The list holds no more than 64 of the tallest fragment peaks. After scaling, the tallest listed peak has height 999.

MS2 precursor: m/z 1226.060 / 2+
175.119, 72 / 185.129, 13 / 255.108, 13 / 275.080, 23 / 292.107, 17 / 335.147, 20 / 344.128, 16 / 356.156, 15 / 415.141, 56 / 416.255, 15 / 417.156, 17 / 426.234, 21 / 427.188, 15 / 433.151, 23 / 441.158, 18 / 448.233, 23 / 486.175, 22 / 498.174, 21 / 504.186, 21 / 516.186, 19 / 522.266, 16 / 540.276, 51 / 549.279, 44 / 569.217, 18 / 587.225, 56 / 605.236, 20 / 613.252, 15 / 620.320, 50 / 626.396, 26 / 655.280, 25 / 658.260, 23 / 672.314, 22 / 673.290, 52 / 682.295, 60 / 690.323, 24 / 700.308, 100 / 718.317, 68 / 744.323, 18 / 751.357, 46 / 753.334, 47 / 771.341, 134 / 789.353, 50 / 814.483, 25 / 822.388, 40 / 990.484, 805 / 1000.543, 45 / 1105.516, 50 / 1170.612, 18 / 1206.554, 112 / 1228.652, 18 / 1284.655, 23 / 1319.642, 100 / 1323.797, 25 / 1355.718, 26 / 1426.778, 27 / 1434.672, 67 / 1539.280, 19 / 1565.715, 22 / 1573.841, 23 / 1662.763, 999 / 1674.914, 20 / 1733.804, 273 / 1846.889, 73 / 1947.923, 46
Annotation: 175.12 (y1), 185.13 (int LA), 275.08 (int C[Carbamidomethyl]GG), 335.15 (y2), 344.13 (int PMD), 415.14 (b5-H2O), 433.15 (b5), 448.23 (y3), 486.18 (b6-H2O), 504.19 (b6), 549.28 (y4), 587.23 (b7-H2O), 605.24 (b7), 620.32 (y5), 673.29 (int PMDITD), 690.32 (a8), 700.31 (b8-H2O), 718.32 (b8), 751.36 (y6), 771.34 (b9-H2O), 789.35 (b9), 822.39 (y7), 990.48 (y9), 1105.52 (y10), 1206.55 (y11), 1319.64 (y12), 1434.67 (y13), 1565.72 (y14), 1662.76 (y15), 1733.80 (y16), 1846.89 (y17), 1947.92 (y18)
Candidate peptides:
* AC[Carbamidomethyl]GGSATLAPMDITDPAAMATLC[Carbamidomethyl]R - 99%
Share of listed intensity explained: 82%
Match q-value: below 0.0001
Protein: Oxidoreductase, short-chain dehydrogenase/reductase family (SPO2679, Q5LQ17)
Organism: Ruegeria pomeroyi
Observed mass: 2450.105 Da
Residues whose order the peaks leave open: A1-S5, P16-A17

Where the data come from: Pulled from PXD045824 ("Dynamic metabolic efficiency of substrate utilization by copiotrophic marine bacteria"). The study covers Alteromonas macleodii and Ruegeria pomeroyi DSS-3. The sample: strain: DSS-3; material: cells; medium: acetate. Enzymatic digestion was performed using trypsin. Analysis was carried out on Orbitrap Fusion.